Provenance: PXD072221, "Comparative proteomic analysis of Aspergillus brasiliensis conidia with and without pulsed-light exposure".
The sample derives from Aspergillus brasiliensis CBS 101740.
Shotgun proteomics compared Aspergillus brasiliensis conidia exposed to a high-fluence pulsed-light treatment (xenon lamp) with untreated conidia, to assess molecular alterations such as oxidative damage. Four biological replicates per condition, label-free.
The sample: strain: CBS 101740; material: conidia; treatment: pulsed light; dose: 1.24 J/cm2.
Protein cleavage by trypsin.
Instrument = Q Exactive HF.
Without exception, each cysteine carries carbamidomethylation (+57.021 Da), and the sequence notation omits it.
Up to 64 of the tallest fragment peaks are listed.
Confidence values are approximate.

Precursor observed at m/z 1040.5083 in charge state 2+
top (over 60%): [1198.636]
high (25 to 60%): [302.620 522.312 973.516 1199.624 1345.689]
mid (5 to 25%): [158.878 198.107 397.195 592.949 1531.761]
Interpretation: GYGGDVWFPQPAPADHPLR [0.90]
Elemental formula: C97H134N26O26; Theoretical neutral mass: 2078.9963 Da; Error: +2.8 ppm; Explained intensity: 61%; Bond coverage: 5 of 18; Stretches of unproven order: G1-V6, P9-Q10, P11-D15, H16-R19
Ion assignments: 1198.636 y11; 973.516 y9; 522.312 y4; 1345.689 y12; 1531.761 y13